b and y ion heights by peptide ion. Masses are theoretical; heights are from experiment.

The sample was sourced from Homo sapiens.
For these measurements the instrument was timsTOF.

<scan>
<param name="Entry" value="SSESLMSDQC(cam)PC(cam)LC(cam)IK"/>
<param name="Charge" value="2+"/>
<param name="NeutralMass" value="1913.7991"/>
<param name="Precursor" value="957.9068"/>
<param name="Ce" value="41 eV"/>
<mz_values>260.197 304.114 391.146 420.228 504.230 533.312 635.271 722.303 790.395 837.329 950.426 965.388 1078.484 1125.419 1193.511 1280.543 1382.502 1411.584 1495.586</mz_values>
<intensity_values>69 63 70 76 67 55 75 69 100 38 100 38 53 30 50 43 24 48 41</intensity_values>
<label>"y2+" "b3+" "b4+" "y3+" "b5+" "y4+" "b6+" "b7+" "y6+" "b8+" "y7+" "b9+" "y8+" "b10+" "y9+" "y10+" "b12+" "y11+" "b13+"</label>
</scan>

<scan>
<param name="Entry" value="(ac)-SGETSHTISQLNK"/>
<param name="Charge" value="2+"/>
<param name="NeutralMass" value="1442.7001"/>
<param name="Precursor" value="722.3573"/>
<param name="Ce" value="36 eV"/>
<mz_values>502.298 504.194 589.330 702.414 940.521 1128.601</mz_values>
<intensity_values>34 21 100 45 11 9</intensity_values>
<label>"y4+" "b5+" "y5+" "y6+" "y8+" "y10+"</label>
</scan>

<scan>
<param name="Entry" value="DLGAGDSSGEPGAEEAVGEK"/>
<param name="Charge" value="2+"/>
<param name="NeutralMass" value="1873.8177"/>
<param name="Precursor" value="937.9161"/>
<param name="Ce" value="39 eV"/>
<mz_values>333.177 432.245 529.225 632.325 889.353 986.479 1172.543</mz_values>
<intensity_values>100 86 71 57 35 70 50</intensity_values>
<label>"y3+" "y4+" "b6+" "y6+" "b10+" "y10+" "y12+"</label>
</scan>

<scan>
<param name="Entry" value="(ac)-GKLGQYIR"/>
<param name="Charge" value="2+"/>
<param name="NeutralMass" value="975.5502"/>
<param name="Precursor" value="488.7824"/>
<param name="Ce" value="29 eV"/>
<mz_values>228.134 341.218 579.325 636.346 749.430 877.525</mz_values>
<intensity_values>16 12 23 51 100 14</intensity_values>
<label>"b2+" "b3+" "y4+" "y5+" "y6+" "y7+"</label>
</scan>

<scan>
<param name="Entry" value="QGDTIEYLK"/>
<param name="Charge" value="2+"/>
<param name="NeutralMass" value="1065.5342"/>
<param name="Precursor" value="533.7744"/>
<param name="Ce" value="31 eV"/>
<mz_values>260.197 423.260 552.303 644.289 665.387 766.435 807.352 881.461 938.483</mz_values>
<intensity_values>30 40 100 22 39 63 43 87 63</intensity_values>
<label>"y2+" "y3+" "y4+" "b6+" "y5+" "y6+" "b7+" "y7+" "y8+"</label>
</scan>

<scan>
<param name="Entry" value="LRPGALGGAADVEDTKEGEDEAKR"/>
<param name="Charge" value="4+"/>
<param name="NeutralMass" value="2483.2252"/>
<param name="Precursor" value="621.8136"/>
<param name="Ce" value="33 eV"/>
<mz_values>270.192 304.698 333.208 361.719 374.251 397.238 424.267 467.217 490.270 495.304 503.294 531.265 581.789 608.388 618.321 639.302 665.409 703.823 722.431 747.363 753.358 793.468 804.385 810.871 846.390 864.505 881.908 910.419 933.427 938.930 979.532 1061.522 1078.600 1162.570 1207.643 1277.597 1322.670 1406.639 1423.718</mz_values>
<intensity_values>24 32 26 55 21 24 10 14 26 17 11 23 21 30 20 29 34 28 100 17 31 41 41 68 23 15 19 22 17 17 27 21 9 14 7 9 6 7 12</intensity_values>
<label>"b2+" "b6++" "b7++" "b8++" "y3+" "b9++" "b4+" "y8++" "b11++" "b5+" "y4+" "y9++" "y10++" "b6+" "y5+" "y11++" "b7+" "y12++" "b8+" "y6+" "y13++" "b9+" "y7+" "y14++" "y15++" "b10+" "y16++" "y17++" "y8+" "y18++" "b11+" "y9+" "b12+" "y10+" "b13+" "y11+" "b14+" "y12+" "b15+"</label>
</scan>

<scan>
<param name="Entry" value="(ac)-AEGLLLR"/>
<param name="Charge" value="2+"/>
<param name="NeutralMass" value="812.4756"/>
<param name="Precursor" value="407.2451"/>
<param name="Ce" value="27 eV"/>
<mz_values>288.203 300.119 401.287 413.203 514.371 526.287 639.371</mz_values>
<intensity_values>29 14 74 10 100 6 8</intensity_values>
<label>"y2+" "b3+" "y3+" "b4+" "y4+" "b5+" "b6+"</label>
</scan>